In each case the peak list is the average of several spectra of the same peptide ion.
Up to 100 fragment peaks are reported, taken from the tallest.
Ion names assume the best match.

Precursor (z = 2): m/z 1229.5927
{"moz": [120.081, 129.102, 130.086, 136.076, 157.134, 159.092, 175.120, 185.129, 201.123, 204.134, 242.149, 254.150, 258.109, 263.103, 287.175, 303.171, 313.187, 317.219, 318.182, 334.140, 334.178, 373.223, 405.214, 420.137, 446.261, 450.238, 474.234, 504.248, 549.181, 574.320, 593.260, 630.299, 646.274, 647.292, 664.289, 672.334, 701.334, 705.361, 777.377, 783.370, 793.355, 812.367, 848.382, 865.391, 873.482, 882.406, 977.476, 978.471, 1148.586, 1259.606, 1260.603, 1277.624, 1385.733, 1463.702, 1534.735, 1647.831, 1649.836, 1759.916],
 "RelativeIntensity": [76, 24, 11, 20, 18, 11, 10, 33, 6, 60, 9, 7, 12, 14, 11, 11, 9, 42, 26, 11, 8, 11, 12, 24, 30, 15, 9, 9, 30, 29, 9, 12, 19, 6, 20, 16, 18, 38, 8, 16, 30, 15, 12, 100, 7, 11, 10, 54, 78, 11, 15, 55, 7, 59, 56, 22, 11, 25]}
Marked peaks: y2 at 204.134, y3 at 317.219, y4 at 446.261, y5 at 574.320, y6 at 705.361, y7 at 865.391, y8 at 978.471, y10 at 1148.586, y11 at 1277.624, y12 at 1463.702, y13 at 1534.735, y14 at 1647.831, b2 at 185.129, b5 at 504.248, y1-H2O at 129.102, y1-NH3 at 130.086, y11-H2O at 1259.606, y11-NH3 at 1260.603, b8-H2O at 793.355, b10-H2O at 977.476, a2 at 157.134, int(QE) at 258.109, int(FD) at 263.103, int(AFD) at 334.140, int(GYL) at 334.178, int(GYLA) at 405.214, int(C[+57.0215]MQ) at 420.137, int(C[+57.0215]MQE) at 549.181, imm F at 120.081, imm Y at 136.076, imm W at 159.092
Peptide: LAFDGSGYLAWEGLIC[+57.0215]MQEIGK
Chance of being right: 0.99
Mods: carbamidomethylation on C16 | Molecular formula: C111H168N26O33S2 | Explained intensity: 75% | Cleavages seen: 14 of 21 | Protein match: Uncharacterized protein YggL (yggL, P38521) | Location: 55-76 | Order taken from the database: L1-A2, F3-G5, S6-Y8, G13-L14, G21-K22

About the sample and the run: The sample under study is from Escherichia coli. Fragmentation mode: HCD.